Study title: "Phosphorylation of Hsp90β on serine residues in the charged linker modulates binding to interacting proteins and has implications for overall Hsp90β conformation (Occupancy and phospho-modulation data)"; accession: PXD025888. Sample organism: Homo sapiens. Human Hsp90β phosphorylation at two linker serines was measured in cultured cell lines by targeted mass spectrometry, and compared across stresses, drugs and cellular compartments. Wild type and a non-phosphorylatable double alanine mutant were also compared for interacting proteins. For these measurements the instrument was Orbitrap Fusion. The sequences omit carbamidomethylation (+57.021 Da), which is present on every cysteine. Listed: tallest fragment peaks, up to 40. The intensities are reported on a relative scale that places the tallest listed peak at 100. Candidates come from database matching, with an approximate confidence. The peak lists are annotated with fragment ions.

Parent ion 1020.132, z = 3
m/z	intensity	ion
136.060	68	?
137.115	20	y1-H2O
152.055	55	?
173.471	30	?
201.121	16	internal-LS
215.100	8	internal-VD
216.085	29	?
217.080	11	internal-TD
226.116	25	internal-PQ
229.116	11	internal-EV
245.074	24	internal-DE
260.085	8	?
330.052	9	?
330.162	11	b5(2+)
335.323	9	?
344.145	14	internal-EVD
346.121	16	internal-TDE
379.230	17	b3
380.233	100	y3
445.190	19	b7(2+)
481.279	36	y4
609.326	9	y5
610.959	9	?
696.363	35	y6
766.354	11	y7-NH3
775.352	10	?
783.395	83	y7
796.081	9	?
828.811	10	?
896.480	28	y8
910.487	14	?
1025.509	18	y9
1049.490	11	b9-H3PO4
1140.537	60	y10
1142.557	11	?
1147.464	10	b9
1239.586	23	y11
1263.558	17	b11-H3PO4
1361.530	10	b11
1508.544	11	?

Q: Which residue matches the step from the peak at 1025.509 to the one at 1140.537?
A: It works out to 115.028, which fits aspartate (D) (residue mass 115.027).

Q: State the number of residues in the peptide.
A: Residue count: 26.

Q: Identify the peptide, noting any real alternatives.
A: IEK(+8)LS(ph)DDEEVDITDEVDELSSQTPQK(+8) (high)

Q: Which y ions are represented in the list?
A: y3, y4, y5, y6, y7, y8, y9, y10 and y11.

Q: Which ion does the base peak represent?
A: The ion observed at m/z 380.233 is y3. It represents the last 3 residues (PQK), charge 1+.

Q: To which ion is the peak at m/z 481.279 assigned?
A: The identity of the m/z 481.279 peak is y4: the last 4 residues (TPQK), charge 1+.